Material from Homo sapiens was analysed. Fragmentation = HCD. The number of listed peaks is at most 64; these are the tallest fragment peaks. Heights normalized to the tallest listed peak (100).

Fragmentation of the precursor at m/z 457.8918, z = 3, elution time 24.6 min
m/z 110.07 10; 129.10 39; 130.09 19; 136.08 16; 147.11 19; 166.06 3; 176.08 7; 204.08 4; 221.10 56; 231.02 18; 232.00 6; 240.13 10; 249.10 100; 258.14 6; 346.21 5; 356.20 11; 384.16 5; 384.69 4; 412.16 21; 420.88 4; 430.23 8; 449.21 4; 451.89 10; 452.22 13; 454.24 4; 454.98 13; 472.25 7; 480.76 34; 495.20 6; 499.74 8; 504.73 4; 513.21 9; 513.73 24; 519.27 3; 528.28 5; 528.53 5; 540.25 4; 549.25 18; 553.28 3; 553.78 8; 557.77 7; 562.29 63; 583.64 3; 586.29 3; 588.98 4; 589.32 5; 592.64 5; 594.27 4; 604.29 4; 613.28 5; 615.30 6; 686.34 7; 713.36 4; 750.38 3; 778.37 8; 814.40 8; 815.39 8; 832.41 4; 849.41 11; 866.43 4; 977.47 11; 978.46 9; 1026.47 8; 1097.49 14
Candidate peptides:
1. (-17.03)-QHYTVREEAQK | 99%
PTMs: cyclisation to pyroglutamate on the N-terminus
Formula: C59H90N18O20
Error: -3.1 ppm
Taxon: Homo sapiens
Measured neutral mass: 1370.654 Da
Fragment matches:
mz,ion
249.10,b2
562.29,y9++
221.10,a2
129.10,y1-H2O
480.76,y8++
513.73,b8++
412.16,b3
147.11,y1
130.09,y1-NH3
549.25,b9++
136.08,Imm-Y
1097.49,b9
452.22,precursor-NH3+++
110.07,Imm-H
451.89,precursor-H2O+++
513.21,b4
553.78,y9-NH3++
1026.47,b8
430.23,y7++
472.25,y8-NH3++
495.20,b4-H2O
258.14,y2-NH3
346.21,y3
384.16,a3
613.28,b10++
420.88,y10+++
594.27,b5-H2O
449.21,b7++
504.73,b8-H2O++
604.29,y5
540.25,b9-H2O++
384.69,b6++
553.28,y9-H2O++